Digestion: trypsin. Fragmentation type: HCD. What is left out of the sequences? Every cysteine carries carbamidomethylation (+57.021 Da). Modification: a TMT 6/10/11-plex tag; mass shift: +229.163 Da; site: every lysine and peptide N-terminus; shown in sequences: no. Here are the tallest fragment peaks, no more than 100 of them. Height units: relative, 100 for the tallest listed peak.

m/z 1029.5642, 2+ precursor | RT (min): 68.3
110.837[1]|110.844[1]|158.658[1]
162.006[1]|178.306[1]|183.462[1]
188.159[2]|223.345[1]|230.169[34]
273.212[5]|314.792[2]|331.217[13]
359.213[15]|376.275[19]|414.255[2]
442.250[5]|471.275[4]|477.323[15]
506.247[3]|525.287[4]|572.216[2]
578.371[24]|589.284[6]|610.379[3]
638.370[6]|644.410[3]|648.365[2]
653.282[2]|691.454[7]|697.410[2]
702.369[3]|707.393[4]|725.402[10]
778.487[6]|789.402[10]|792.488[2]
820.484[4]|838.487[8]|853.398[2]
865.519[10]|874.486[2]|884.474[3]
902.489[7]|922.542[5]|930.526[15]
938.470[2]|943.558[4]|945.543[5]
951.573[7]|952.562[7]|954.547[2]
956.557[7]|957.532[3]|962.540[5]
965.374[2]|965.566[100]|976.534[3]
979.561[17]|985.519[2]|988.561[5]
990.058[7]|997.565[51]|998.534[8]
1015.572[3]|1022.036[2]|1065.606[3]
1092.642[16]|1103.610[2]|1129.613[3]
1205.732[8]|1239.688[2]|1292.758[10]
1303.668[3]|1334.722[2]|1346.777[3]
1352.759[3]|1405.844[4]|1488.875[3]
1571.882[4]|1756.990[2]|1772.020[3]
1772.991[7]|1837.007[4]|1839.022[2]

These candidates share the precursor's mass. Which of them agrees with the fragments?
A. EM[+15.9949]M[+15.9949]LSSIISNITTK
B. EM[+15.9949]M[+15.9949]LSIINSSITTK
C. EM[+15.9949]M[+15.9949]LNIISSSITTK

Pick B, EM[+15.9949]M[+15.9949]LSIINSSITTK. The b and y ions that match come to 11 for A, 15 for B and 12 for C.

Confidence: firm, 99%
Peak assignments: tag ion at 230.17 | a1 at 331.22 | b1 at 359.21 | y1 at 376.28 | b2-CH4SO at 442.25 | y2 at 477.32 | b2 at 506.25 | y3 at 578.37 | b3-CH4SO at 589.28 | y10-NH3++ at 638.37 | b3 at 653.28 | y4 at 691.45 | b4-CH4SO at 702.37 | y5 at 778.49 | b5-CH4SO at 789.40 | b5 at 853.40 | y6 at 865.52 | b6-CH4SO at 902.49 | y7-NH3 at 962.54 | y7 at 979.56 | precursor-CH4SO++ at 997.57 | b7-CH4SO at 1015.57 | y8 at 1092.64 | b8-CH4SO at 1129.61 | y9 at 1205.73 | y10 at 1292.76 | b10-CH4SO at 1303.67 | y11 at 1405.84 | y12-CH4SO at 1488.88